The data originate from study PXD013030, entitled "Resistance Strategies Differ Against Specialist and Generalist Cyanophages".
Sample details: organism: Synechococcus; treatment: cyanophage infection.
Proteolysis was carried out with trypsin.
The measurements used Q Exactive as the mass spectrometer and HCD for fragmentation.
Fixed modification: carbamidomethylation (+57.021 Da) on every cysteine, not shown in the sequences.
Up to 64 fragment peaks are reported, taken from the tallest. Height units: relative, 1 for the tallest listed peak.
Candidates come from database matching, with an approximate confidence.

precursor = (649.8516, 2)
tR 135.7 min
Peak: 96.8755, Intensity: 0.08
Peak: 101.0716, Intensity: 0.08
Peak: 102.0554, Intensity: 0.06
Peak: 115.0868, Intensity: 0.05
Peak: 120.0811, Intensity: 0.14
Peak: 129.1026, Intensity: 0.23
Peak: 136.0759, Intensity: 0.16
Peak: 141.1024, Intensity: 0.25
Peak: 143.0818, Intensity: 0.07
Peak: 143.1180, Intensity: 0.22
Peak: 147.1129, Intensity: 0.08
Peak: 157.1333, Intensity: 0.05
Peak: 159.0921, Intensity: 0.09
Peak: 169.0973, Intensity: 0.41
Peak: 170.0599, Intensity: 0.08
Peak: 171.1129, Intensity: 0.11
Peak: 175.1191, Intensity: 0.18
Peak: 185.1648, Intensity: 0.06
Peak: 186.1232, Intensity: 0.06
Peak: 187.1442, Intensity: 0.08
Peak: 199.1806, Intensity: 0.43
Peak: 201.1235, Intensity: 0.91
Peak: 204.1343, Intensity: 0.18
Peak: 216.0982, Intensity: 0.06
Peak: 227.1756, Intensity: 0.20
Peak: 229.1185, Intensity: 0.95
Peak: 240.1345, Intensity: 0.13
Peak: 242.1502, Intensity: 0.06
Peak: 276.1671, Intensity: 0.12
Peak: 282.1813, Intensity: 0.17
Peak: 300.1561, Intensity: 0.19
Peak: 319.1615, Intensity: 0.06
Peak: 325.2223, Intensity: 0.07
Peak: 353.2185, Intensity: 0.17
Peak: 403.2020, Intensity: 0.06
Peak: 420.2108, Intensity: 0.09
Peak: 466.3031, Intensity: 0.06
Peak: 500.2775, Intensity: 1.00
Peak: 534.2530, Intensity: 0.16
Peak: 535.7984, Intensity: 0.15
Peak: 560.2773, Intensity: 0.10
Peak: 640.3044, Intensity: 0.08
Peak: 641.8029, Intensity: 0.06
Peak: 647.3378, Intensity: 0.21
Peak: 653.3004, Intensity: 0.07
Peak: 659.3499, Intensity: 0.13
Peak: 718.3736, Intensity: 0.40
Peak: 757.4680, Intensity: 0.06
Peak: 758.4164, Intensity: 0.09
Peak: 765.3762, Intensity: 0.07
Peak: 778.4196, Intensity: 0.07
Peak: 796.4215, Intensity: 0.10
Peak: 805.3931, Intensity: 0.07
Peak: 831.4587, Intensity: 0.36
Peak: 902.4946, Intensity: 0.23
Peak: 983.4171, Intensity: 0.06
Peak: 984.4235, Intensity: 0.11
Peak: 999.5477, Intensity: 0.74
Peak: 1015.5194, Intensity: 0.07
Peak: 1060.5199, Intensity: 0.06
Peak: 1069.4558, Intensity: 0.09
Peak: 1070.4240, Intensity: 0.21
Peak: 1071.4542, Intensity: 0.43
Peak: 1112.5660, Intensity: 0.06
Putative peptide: DIAPALALNTN[+0.9840]GK
Estimated probability: 99%
Modifications: deamidation on N11
Error: +0.7 ppm
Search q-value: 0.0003
Precursor neutral mass: 1297.689 Da
Annotated peaks:
Peak: 96.8755, Intensity: 0.08 = unassigned
Peak: 101.0716, Intensity: 0.08 = unassigned
Peak: 102.0554, Intensity: 0.06 = unassigned
Peak: 115.0868, Intensity: 0.05 = unassigned
Peak: 120.0811, Intensity: 0.14 = unassigned
Peak: 129.1026, Intensity: 0.23 = y1-H2O
Peak: 136.0759, Intensity: 0.16 = unassigned
Peak: 141.1024, Intensity: 0.25 = int AP-CO
Peak: 143.0818, Intensity: 0.07 = unassigned
Peak: 143.1180, Intensity: 0.22 = unassigned
Peak: 147.1129, Intensity: 0.08 = y1
Peak: 157.1333, Intensity: 0.05 = unassigned
Peak: 159.0921, Intensity: 0.09 = unassigned
Peak: 169.0973, Intensity: 0.41 = int AP
Peak: 170.0599, Intensity: 0.08 = unassigned
Peak: 171.1129, Intensity: 0.11 = unassigned
Peak: 175.1191, Intensity: 0.18 = unassigned
Peak: 185.1648, Intensity: 0.06 = unassigned
Peak: 186.1232, Intensity: 0.06 = y2-H2O
Peak: 187.1442, Intensity: 0.08 = unassigned
Peak: 199.1806, Intensity: 0.43 = unassigned
Peak: 201.1235, Intensity: 0.91 = a2
Peak: 204.1343, Intensity: 0.18 = y2
Peak: 216.0982, Intensity: 0.06 = int NT
Peak: 227.1756, Intensity: 0.20 = unassigned
Peak: 229.1185, Intensity: 0.95 = b2
Peak: 240.1345, Intensity: 0.13 = int APA
Peak: 242.1502, Intensity: 0.06 = unassigned
Peak: 276.1671, Intensity: 0.12 = unassigned
Peak: 282.1813, Intensity: 0.17 = int IAP
Peak: 300.1561, Intensity: 0.19 = b3
Peak: 319.1615, Intensity: 0.06 = y3
Peak: 325.2223, Intensity: 0.07 = unassigned
Peak: 353.2185, Intensity: 0.17 = int IAPA
Peak: 403.2020, Intensity: 0.06 = unassigned
Peak: 420.2108, Intensity: 0.09 = y4
Peak: 466.3031, Intensity: 0.06 = int PALAL
Peak: 500.2775, Intensity: 1.00 = y10 2+
Peak: 534.2530, Intensity: 0.16 = y5
Peak: 535.7984, Intensity: 0.15 = y11 2+
Peak: 560.2773, Intensity: 0.10 = unassigned
Peak: 640.3044, Intensity: 0.08 = unassigned
Peak: 641.8029, Intensity: 0.06 = unassigned
Peak: 647.3378, Intensity: 0.21 = y6
Peak: 653.3004, Intensity: 0.07 = unassigned
Peak: 659.3499, Intensity: 0.13 = unassigned
Peak: 718.3736, Intensity: 0.40 = y7
Peak: 757.4680, Intensity: 0.06 = unassigned
Peak: 758.4164, Intensity: 0.09 = unassigned
Peak: 765.3762, Intensity: 0.07 = unassigned
Peak: 778.4196, Intensity: 0.07 = unassigned
Peak: 796.4215, Intensity: 0.10 = unassigned
Peak: 805.3931, Intensity: 0.07 = unassigned
Peak: 831.4587, Intensity: 0.36 = y8
Peak: 902.4946, Intensity: 0.23 = y9
Peak: 983.4171, Intensity: 0.06 = unassigned
Peak: 984.4235, Intensity: 0.11 = unassigned
Peak: 999.5477, Intensity: 0.74 = y10
Peak: 1015.5194, Intensity: 0.07 = unassigned
Peak: 1060.5199, Intensity: 0.06 = unassigned
Peak: 1069.4558, Intensity: 0.09 = unassigned
Peak: 1070.4240, Intensity: 0.21 = unassigned
Peak: 1071.4542, Intensity: 0.43 = unassigned
Peak: 1112.5660, Intensity: 0.06 = unassigned